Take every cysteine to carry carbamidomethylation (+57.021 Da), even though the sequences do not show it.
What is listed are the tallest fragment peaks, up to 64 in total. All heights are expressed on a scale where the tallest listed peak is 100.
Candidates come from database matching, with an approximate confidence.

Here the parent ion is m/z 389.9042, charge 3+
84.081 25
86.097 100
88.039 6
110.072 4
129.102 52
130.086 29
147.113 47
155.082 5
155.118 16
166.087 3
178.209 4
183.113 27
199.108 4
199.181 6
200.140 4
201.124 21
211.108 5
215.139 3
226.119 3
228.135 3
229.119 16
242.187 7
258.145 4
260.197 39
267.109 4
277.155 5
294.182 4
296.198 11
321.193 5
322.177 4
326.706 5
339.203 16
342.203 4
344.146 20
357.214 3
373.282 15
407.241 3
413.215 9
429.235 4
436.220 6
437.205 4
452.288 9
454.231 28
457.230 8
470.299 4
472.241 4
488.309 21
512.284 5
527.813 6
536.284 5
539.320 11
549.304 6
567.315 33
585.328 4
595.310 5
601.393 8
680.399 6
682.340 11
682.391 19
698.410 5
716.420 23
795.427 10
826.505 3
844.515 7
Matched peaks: y1 at 147.113 | y2 at 260.197 | y3 at 373.282 | y4 at 488.309 | y5 at 601.393 | b3 at 339.203 | b4 at 454.231 | b5 at 567.315 | b6 at 680.399 | b7 at 795.427 | y1-H2O at 129.102 | y1-NH3 at 130.086 | y2-H2O at 242.187 | y4-H2O at 470.299 | b3-H2O at 321.193 | b3-NH3 at 322.177 | b4-H2O at 436.220 | b4-NH3 at 437.205 | b5-H2O at 549.304 | a5 at 539.320 | N[Deamidated]L-CO internal at 201.124 | N[Deamidated]L internal at 229.119 | N[Deamidated]LI internal at 342.203 | N[Deamidated]LIN[Deamidated] internal at 457.230 | imm. K-NH3 at 84.081 | imm. L/I at 86.097
First choice: QIPN[Deamidated]LIN[Deamidated]LIK - 95%
Precursor error: -0.3 ppm; Cleavages seen: 7 of 9; Precursor neutral mass: 1166.691 Da; Residues the ladder does not order: Q1-P3

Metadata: Sampled organism(s): Borreliella burgdorferi.